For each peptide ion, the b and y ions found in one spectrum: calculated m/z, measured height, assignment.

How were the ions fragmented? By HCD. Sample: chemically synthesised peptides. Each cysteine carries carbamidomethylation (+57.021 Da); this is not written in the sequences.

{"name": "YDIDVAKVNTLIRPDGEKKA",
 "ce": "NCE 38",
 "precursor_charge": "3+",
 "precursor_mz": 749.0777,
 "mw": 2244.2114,
 "Mz": [218.150,279.098,346.245,392.182,507.209,532.309,606.277,720.912,744.389,751.422,784.960,820.478,870.012,900.490,1013.574,1014.542,1126.658,1227.706,1341.749,1440.817],
 "i": [58.0,100.0,12.0,13.0,42.0,10.0,4.0,8.0,11.0,4.0,13.0,13.0,6.0,10.0,9.0,10.0,8.0,8.0,24.0,10.0],
 "assignment": ["y2","b2","y3","b3","b4","y5","b5","y13++","y7","b13++","y14++","y15++","y16++","y8","y9","b18++","y10","y11","y12","y13"]}

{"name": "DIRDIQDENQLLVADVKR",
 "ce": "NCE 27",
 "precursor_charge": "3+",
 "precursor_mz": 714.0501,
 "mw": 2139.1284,
 "Mz": [175.119,229.118,294.677,303.214,344.211,385.219,400.753,402.282,428.712,457.295,493.233,500.246,517.309,521.324,550.254,578.346,588.346,613.330,614.284,642.867,670.826,687.415,727.368,741.389,800.499,856.416,913.583,985.458,1041.641,1099.501,1227.560,1340.644,1453.728],
 "i": [10.3,5.1,5.1,2.6,12.8,5.1,20.5,15.4,5.1,10.3,7.7,2.6,20.5,2.6,28.2,7.7,69.2,15.4,94.9,5.1,43.6,100.0,10.3,25.6,92.3,15.4,30.8,20.5,5.1,12.8,20.5,10.3,2.6],
 "assignment": ["y1","b2","y5++","y2","y6++","b3","y7++","y3","b7++","y8++","b8++","b4","y4","y9++","b9++","y10++","y5","b5","b10++","y11++","b11++","y6","b12++","b6","y7","b7","y8","b8","y9","b9","b10","b11","b12"]}

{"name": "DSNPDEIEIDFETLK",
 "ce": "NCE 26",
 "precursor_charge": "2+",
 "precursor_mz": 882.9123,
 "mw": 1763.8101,
 "Mz": [147.113,203.066,260.197,317.109,361.245,414.162,490.287,529.189,637.356,658.231,724.861,752.383,771.316,781.883,865.467,900.358,994.509,1013.442,1107.593,1236.636,1351.663,1448.716],
 "i": [3.0,4.0,3.0,9.0,7.0,2.0,5.0,3.0,9.0,13.0,100.0,22.0,11.0,19.0,20.0,5.0,55.0,2.0,29.0,10.0,8.0,32.0],
 "assignment": ["y1","b2","y2","b3","y3","b4","y4","b5","y5","b6","y12++","y6","b7","y13++","y7","b8","y8","b9","y9","y10","y11","y12"]}

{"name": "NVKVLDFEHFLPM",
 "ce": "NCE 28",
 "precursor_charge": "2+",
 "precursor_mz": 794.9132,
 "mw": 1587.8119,
 "Mz": [214.119,247.111,342.214,360.195,441.282,541.785,554.366,615.319,644.323,669.393,671.861,688.358,720.388,816.461,920.433,945.504,1035.460,1082.563,1148.544,1229.631,1247.613,1342.715,1375.708],
 "i": [7.0,100.0,3.0,9.0,9.0,34.0,4.0,48.0,3.0,5.0,37.0,6.0,2.0,1.0,2.0,4.0,3.0,4.0,5.0,10.0,5.0,35.0,3.0],
 "assignment": ["b2","y2","b3","y3","b4","b9++","b5","b10++","y5","b6","b11++","y11++","b12++","b7","y7","b8","y8","b9","y9","b10","y10","b11","y11"]}

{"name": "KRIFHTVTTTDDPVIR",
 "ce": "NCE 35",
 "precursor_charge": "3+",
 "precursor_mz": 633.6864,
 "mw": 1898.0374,
 "Mz": [175.119,285.203,288.203,341.711,392.235,441.769,484.324,492.293,542.817,545.356,599.351,682.415,708.367,714.378,783.462,815.426,882.531,916.473,1017.521,1116.589,1217.637],
 "i": [14.0,2.0,2.0,22.0,21.0,13.0,100.0,4.0,2.0,4.0,13.0,11.0,3.0,9.0,4.0,13.0,2.0,14.0,24.0,5.0,1.0],
 "assignment": ["y1","b2","y2","b5++","b6++","b7++","y4","b8++","b9++","b4","y5","b5","b12++","y6","b6","y7","b7","y8","y9","y10","y11"]}

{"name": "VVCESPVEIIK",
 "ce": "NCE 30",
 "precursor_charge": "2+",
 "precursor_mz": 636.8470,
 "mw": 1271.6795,
 "Mz": [147.113,199.144,260.197,349.726,359.175,373.281,393.242,488.217,502.324,537.779,575.249,587.313,601.392,698.445,785.477,900.413,914.519,1074.550,1173.618],
 "i": [10.0,37.0,9.0,3.0,16.0,7.0,2.0,2.0,8.0,50.0,2.0,6.0,2.0,42.0,61.0,1.0,41.0,100.0,4.0],
 "assignment": ["y1","b2","y2","y6++","b3","y3","y7++","b4","y4","y9++","b5","y10++","y5","y6","y7","b8","y8","y9","y10"]}

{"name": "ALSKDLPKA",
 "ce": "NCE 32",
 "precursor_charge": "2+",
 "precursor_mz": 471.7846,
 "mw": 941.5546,
 "Mz": [185.128,218.150,272.160,315.203,336.208,379.724,427.261,436.266,515.282,543.314,628.366,671.409,725.419,758.441,871.525],
 "i": [40.0,24.0,8.0,77.0,4.0,21.0,3.0,35.0,24.0,26.0,47.0,17.0,10.0,100.0,6.0],
 "assignment": ["b2","y2","b3","y3","y6++","y7++","b8++","y8++","b5","y5","b6","y6","b7","y7","y8"]}